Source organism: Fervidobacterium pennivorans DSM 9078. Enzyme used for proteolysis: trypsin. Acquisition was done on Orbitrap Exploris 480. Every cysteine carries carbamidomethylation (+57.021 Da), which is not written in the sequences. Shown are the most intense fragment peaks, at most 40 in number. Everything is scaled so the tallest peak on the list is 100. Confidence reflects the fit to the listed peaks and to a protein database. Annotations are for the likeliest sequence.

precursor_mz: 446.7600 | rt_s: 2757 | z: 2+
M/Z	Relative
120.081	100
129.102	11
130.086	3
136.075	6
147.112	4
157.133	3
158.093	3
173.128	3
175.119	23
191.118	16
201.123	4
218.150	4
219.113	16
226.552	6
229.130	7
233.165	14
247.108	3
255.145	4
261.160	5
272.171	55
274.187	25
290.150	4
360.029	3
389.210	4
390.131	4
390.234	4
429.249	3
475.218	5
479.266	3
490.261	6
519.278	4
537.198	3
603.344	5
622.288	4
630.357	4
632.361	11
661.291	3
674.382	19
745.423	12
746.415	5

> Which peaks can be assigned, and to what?
147.112 y1 +K
218.150 y2 +A
390.234 y4 +TA
519.278 y5 +E
632.361 y6 +I
261.160 b2 +FL
746.415 b7
129.102 y1-18
130.086 y1-17
201.123 y2-17
233.165 a2
120.081 imm(F)

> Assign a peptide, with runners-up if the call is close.
#1 FLIETAAK [99%]

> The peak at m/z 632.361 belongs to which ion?
At m/z 632.361: y6, corresponding to the last 6 residues (IETAAK), charge 1+.